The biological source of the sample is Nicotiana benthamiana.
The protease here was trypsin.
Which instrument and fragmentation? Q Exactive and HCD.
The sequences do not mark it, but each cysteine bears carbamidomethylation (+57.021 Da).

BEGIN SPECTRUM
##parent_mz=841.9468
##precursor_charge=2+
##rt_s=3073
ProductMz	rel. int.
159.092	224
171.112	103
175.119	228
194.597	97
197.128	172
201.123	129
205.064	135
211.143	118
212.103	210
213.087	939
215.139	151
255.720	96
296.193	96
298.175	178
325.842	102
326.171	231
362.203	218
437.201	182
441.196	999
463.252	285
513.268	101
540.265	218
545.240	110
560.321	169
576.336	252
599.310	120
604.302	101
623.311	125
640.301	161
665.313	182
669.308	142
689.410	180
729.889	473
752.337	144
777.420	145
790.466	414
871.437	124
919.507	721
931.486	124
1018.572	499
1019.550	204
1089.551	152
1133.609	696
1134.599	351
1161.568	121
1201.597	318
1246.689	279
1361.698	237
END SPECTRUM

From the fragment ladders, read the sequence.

For the precursor at m/z 841.9468 in charge state 2+, the neutral mass is 1681.879 Da.

y ions read from the C-terminal end; the starting point is water plus a proton (19.018):
y(n) 362.203: +343.185 = a gap of unknown composition
y(n) 463.252: +101.049 = T
y(n) 576.336: +113.084 = L/I
y(n) 689.410: +113.074 = L/I
y(n) 790.466: +101.056 = T
y(n) 919.507: +129.041 = E
y(n) 1018.572: +99.065 = V
y(n) 1133.609: +115.037 = D
y(n) 1246.689: +113.080 = L/I
y(n) 1361.698: +115.009 = D
From the last y ion up to MH+: 321.19 = a gap of unknown composition

The b ions, taken from the N-terminus, build up from a proton (1.007):
b(n) 437.201: +436.194 = a gap of unknown composition
b(n) 665.313: +228.112 = a gap that could be D + L/I, or E + V, or M + P

From these steps alone: [321.19 Da]DLDVETLLT[343.185 Da]. Leu and Ile weigh the same, so both are written L.

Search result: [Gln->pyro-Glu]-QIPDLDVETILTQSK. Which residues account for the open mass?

- [Gln->pyro-Glu]-QIP: calculated 321.169, observed 321.19
- QSK: calculated 343.186, observed 343.185
The peptide's calculated mass is 1681.877 Da.

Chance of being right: 0.99
Annotation: 441.196 -> internal PDLD; 213.087 -> internal PD; 919.507 -> y8; 1133.609 -> y10; 1018.572 -> y9; 729.889 -> y13²⁺; 790.466 -> y7; 463.252 -> y4; 1246.689 -> y11; 576.336 -> y5; 1361.698 -> y12; 326.171 -> internal IPD; 540.265 -> internal PDLDV; 362.203 -> y3; 437.201 -> b4; 665.313 -> b6; 689.410 -> y6; 197.128 -> a2; 1089.551 -> b10-H2O; 215.139 -> internal TI; 777.420 -> y14-H2O²⁺; 669.308 -> internal PDLDVE; 211.143 -> internal IP